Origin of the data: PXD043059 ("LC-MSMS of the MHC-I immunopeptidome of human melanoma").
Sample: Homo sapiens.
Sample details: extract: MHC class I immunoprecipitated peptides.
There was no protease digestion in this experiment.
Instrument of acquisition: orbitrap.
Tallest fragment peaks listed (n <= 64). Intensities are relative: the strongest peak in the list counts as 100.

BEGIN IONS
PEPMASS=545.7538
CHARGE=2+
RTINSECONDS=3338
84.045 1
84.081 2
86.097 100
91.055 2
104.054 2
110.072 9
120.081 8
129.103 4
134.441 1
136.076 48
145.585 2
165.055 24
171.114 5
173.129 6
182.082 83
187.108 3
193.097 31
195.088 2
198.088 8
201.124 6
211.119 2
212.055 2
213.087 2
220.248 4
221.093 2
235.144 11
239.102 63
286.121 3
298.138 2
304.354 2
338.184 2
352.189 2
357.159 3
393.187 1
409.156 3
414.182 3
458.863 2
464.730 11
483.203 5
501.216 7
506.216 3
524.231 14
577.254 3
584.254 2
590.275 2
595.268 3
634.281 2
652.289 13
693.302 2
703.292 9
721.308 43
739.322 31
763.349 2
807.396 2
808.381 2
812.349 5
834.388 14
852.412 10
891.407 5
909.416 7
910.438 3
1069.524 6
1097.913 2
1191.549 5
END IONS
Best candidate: HTPGMAGSLGY
Estimated probability: 99%
Monoisotopic mass: 1089.4913 Da; Error: +1.6 ppm; Intensity explained: 72%; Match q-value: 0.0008; Protein match: Iroquois-class homeodomain protein IRX-5 (IRX5, P78411); Protein positions: 89-99; Taxon: Homo sapiens; Neutral mass: 1089.493 Da; Stretches of unproven order: H1-G4
Ions assigned: 86.10 -> Imm-L/I, 104.05 -> Imm-M, 110.07 -> Imm-H, 136.08 -> Imm-Y, 171.11 -> int LG, 173.13 -> int SL-CO, 182.08 -> y1, 201.12 -> int SL, 211.12 -> a2, 221.09 -> y2-H2O, 239.10 -> y2, 286.12 -> int PGM, 298.14 -> b6++, 352.19 -> y3, 357.16 -> int PGMA, 393.19 -> b4, 414.18 -> int PGMAG, 501.22 -> int PGMAGS, 506.22 -> b5-H2O, 524.23 -> b5, 577.25 -> b6-H2O, 595.27 -> b6, 634.28 -> b7-H2O, 652.29 -> b7, 721.31 -> b8-H2O, 739.32 -> b8, 834.39 -> b9-H2O, 852.41 -> b9